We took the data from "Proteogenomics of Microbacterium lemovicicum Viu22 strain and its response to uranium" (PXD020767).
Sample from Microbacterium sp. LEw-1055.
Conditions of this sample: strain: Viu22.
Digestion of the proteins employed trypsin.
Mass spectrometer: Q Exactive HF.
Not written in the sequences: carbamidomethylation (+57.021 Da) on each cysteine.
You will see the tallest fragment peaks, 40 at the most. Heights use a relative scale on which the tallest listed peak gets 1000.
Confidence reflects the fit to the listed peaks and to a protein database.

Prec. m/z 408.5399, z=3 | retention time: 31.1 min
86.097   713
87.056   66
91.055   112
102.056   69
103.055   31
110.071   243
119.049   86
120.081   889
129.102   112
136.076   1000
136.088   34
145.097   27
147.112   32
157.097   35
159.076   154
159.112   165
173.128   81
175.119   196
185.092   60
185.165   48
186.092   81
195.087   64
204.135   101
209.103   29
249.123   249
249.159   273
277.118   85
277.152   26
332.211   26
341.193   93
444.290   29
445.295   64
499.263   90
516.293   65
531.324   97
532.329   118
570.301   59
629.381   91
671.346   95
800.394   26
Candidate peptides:
1. YIFETASAHGK: 0.99
PTMs: none
Explained intensity: 74%
Bond coverage: 8 of 10
Precursor neutral mass: 1222.598 Da
Assigned peaks: y1 147.11; y2 204.14; y3 341.19; y5 499.26; y6 570.30; y7 671.35; y8 800.39; b2 277.15; y1-H2O 129.10; a2 249.16; internal AS 159.08; internal HG 195.09; internal AH 209.10; internal FE-CO 249.12; internal FE 277.12; imm. L/I 86.10; imm. E 102.06; imm. H 110.07; imm. F 120.08; imm. Y 136.08